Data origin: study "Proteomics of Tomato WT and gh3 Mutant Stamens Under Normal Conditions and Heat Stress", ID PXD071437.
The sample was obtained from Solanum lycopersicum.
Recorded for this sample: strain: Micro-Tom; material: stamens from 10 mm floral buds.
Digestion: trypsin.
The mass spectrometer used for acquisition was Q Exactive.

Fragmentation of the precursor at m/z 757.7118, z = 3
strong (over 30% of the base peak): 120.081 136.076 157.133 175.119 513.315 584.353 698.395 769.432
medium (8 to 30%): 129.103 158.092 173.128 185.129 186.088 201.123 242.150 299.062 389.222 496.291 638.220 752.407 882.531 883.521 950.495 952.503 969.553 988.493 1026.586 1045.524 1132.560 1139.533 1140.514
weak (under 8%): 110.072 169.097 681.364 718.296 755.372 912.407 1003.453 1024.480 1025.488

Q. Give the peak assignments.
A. 175.12 [y1 +R], 513.32 [y4 +PLQ], 584.35 [y5 +A], 698.40 [y6 +N], 769.43 [y7 +A], 969.55 [y9 +SI], 185.13 [b2 +AI], 242.15 [b3 +G], 389.22 [b4 +F], 1024.48 [b9], 158.09 [y1-NH3], 496.29 [y4-NH3], 681.36 [y6-NH3], 752.41 [y7-NH3], 157.13 [a2], 169.10 [internal AP], 173.13 [internal SI-CO], 186.09 [internal AN], 201.12 [internal SI], 120.08 [Imm-F], 136.08 [Imm-Y], 1025.49 [b9 isotope]

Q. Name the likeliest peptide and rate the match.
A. AIGFIDM[+15.9949]M[+15.9949]IDYSIANAPLQR 99%

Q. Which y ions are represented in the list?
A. y1, y4, y5, y6, y7 and y9.

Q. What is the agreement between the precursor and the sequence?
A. A theoretical m/z of 757.7098 puts the error at +2.7 ppm.

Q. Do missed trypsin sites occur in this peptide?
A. The peptide contains none.

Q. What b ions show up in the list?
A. b2, b3, b4 and b9.